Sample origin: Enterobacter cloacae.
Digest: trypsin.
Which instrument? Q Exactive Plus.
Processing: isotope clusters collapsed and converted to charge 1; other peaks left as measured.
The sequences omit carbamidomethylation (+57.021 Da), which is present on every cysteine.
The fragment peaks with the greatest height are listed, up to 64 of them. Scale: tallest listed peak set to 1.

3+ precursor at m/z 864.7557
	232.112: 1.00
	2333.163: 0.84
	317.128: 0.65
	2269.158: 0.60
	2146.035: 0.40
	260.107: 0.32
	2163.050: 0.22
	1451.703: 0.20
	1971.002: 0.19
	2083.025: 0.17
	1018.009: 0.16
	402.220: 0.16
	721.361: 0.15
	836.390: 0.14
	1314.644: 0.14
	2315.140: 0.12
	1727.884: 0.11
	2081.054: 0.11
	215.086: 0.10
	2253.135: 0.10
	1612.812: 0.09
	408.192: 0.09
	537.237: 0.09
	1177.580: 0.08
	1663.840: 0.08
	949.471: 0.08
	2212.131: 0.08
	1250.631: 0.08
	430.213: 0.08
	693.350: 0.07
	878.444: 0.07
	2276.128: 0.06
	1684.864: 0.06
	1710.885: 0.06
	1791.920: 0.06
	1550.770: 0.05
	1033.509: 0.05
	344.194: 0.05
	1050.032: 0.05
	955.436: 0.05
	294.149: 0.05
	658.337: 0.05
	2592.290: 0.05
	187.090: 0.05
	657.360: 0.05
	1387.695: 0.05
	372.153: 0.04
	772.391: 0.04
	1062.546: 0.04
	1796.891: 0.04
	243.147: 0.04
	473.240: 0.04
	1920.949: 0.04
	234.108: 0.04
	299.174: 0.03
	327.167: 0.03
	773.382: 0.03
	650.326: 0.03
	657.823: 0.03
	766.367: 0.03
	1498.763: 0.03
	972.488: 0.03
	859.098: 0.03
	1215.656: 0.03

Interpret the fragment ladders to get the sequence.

In neutral form, the 3+ precursor at m/z 864.7557 has a mass of 2591.245 Da.

y series, reading in from the C-terminus, initial value water plus a proton (19.018):
y2 294.149: +275.131 = a gap that could be F + Q, or K + M(+15.99)
y3 408.192: +114.043 = N
y4 537.237: +129.045 = E
y5 650.326: +113.089 = L/I
y6 721.361: +71.035 = A
y7 836.390: +115.029 = D
y8 949.471: +113.081 = L/I
y9 1062.546: +113.075 = L/I
y10 1177.580: +115.034 = D
y11 1314.644: +137.064 = H
y12 1451.703: +137.059 = H
y13 1550.770: +99.067 = V
y14 1663.840: +113.070 = L/I
y16 1920.949: +257.109 = a gap that could be A + W, or E + Q
y18 2163.050: +242.101 = a gap that could be N + Q
y19 2276.128: +113.078 = L/I
y20 2333.163: +57.035 = G
Taking the last y ion from MH+ leaves 259.09 = a gap that could be C(+57.02) + V, or M + Q

b ladder as read from the N-terminus, with a proton (1.007) as the base:
b2 260.107: +259.100 = a gap that could be C(+57.02) + V, or M + Q
b3 317.128: +57.021 = G
b4 430.213: +113.085 = L/I

Combined: <gap 259.100>GL<gap 242.101><gap 257.109>LVHHDLLDALEN<gap 275.131>. These steps give only the mass of each gap. Each L may be isoleucine.

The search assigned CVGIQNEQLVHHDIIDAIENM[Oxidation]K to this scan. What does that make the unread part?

C[Carbamidomethyl]V weighs 259.099, for the gap of 259.100.
QN weighs 242.102, for the gap of 242.101.
EQ weighs 257.101, for the gap of 257.109.
M[Oxidation]K weighs 275.130, for the gap of 275.131.
Total: 2591.247 Da calculated, 2591.245 Da from the precursor.

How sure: high
Peaks accounted for: 232.11 a2, 260.11 b2, 294.15 y2, 299.17 int(GIQ), 317.13 b3, 344.19 y3-CH4SO, 372.15 int(QNE), 402.22 a4, 408.19 y3, 430.21 b4, 473.24 y4-CH4SO, 537.24 y4, 650.33 y5, 657.36 y6-CH4SO, 657.82 y11(2+), 721.36 y6, 772.39 y7-CH4SO, 836.39 y7, 949.47 y8, 1018.01 y17(2+), 1062.55 y9, 1177.58 y10, 1314.64 y11, 1387.70 y12-CH4SO, 1451.70 y12, 1550.77 y13, 1663.84 y14, 1791.92 y15, 1920.95 y16, 1971.00 y17-CH4SO, 2146.04 y18-NH3, 2163.05 y18, 2212.13 y19-CH4SO, 2269.16 y20-CH4SO, 2276.13 y19, 2315.14 y20-H2O, 2333.16 y20